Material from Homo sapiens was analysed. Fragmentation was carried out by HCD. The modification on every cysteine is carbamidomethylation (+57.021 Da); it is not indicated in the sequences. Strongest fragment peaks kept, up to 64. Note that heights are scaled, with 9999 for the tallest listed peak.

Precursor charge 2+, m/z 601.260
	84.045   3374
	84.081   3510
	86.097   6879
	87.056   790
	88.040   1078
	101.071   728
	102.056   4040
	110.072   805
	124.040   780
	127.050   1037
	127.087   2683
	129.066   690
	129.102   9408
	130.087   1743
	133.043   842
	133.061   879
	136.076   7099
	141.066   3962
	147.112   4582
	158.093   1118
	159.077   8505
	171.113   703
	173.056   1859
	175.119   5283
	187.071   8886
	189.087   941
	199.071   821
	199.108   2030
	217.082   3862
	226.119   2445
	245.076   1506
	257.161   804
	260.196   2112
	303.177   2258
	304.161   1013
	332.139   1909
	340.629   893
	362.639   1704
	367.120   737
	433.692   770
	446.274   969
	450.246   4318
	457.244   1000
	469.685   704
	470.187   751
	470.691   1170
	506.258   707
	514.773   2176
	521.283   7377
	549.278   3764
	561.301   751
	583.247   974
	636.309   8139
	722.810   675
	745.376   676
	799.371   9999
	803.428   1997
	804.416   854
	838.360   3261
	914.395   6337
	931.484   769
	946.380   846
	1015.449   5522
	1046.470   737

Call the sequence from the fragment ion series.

A precursor at m/z 601.260 with charge 2+ means a neutral mass of 1200.505 Da.

Stepping through the y ions from the C-terminus, beginning from water plus a proton (19.018):
y1 175.119: +156.101 = R
y2 303.177: +128.058 = Q
y3 450.246: +147.069 = F
y4 521.283: +71.037 = A
y5 636.309: +115.026 = D
y6 799.371: +163.062 = Y
y7 914.395: +115.024 = D
y8 1015.449: +101.054 = T
Mass difference, last y ion to MH+: 186.06 = possibly W, or A + D, or E + G

So far the sequence reads (186.06 Da)TDYDAFQR, with masses in place of the unread parts.

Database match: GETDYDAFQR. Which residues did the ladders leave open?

186.06 Da is GE, whose residues add up to 186.064.
Peptide mass: 1200.505 Da (calculated).

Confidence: confident, 99%
Labelled peaks: 175.119 = y1, 303.177 = y2, 450.246 = y3, 521.283 = y4, 636.309 = y5, 799.371 = y6, 914.395 = y7, 1015.449 = y8, 187.071 = b2, 158.093 = y1-NH3, 159.077 = a2, 189.087 = internal-TD-CO, 199.071 = internal-TD-H2O, 217.082 = internal-TD, 84.045 = immonium E-H2O, 88.040 = immonium D, 101.071 = immonium Q, 102.056 = immonium E, 136.076 = immonium Y